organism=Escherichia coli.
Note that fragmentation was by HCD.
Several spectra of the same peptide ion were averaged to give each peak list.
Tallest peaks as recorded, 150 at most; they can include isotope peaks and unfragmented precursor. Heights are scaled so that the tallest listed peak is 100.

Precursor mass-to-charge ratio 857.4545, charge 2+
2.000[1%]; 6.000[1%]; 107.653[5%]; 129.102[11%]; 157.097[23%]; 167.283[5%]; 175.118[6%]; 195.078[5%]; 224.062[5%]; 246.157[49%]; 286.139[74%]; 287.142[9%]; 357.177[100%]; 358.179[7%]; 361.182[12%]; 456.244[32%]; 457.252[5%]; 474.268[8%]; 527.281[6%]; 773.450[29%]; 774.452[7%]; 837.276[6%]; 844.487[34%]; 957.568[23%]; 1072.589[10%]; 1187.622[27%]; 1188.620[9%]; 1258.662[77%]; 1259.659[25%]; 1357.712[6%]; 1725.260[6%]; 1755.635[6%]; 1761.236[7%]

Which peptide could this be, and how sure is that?
* [Carbamyl]-IEAVADDLASLVLDAR (0.99)

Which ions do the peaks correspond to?
a1 = 129.102, b1 = 157.097, y1 = 175.118, y2 = 246.157, b2 = 286.139, b2 iso1 = 287.142, b3 = 357.177, b3 iso1 = 358.179, y3 = 361.182, b4 = 456.244, b4 iso1 = 457.252, y4 = 474.268, b5 = 527.281, y7 = 773.450, y7 iso1 = 774.452, y8 = 844.487, y9 = 957.568, y10 = 1072.589, y11 = 1187.622, y11 iso1 = 1188.620, y12 = 1258.662, y12 iso1 = 1259.659, y13 = 1357.712

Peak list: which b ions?
b1, b2, b3, b4 and b5.

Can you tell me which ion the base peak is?
The ion at m/z 357.177 is b3, corresponding to the first 3 residues (IEA), charge 1+.